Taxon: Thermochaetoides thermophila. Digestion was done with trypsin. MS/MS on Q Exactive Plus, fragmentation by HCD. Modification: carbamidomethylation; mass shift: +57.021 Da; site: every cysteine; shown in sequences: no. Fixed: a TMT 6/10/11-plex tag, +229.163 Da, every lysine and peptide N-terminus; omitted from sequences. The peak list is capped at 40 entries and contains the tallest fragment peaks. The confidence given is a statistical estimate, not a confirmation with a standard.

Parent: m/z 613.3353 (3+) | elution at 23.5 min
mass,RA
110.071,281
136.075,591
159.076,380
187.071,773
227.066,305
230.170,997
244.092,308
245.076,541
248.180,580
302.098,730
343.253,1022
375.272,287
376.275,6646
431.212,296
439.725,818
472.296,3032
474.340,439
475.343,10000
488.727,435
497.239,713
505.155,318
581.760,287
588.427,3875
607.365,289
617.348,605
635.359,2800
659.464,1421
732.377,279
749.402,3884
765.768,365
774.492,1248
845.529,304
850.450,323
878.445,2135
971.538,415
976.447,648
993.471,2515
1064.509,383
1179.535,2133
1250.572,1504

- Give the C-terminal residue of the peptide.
  K, that is, lysine.

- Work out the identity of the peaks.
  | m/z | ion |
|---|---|
| 376.275 | y1 +K |
| 475.343 | y2 +V |
| 588.427 | y3 +L |
| 659.464 | y4 +A |
| 774.492 | y5 +D |
| 845.529 | y6 +A |
| 343.253 | b1 +I |
| 472.296 | b2 +E |
| 635.359 | b3 +Y |
| 749.402 | b4 +N |
| 878.445 | b5 +E |
| 993.471 | b6 +D |
| 1064.509 | b7 +A |
| 1179.535 | b8 +D |
| 1250.572 | b9 +A |
| 617.348 | b3-18 |
| 732.377 | b4-17 |
| 976.447 | b6-17 |
| 607.365 | a3 |
| 850.450 | a5 |
| 159.076 | int. DA-28 |
| 187.071 | int. DA |
| 227.066 | int. ED-18 |
| 244.092 | int. NE |
| 245.076 | int. ED |
| 302.098 | int. DAD |
| 136.075 | imm(Y) |
| 230.170 | intact tag |

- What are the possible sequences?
  IEYNEDADALVK (0.99)

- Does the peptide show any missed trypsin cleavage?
  No missed sites.

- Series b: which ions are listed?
  b1, b2, b3, b4, b5, b6, b7, b8 and b9.

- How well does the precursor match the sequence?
  The calculated m/z comes out at 613.3364, for an error of -1.9 ppm.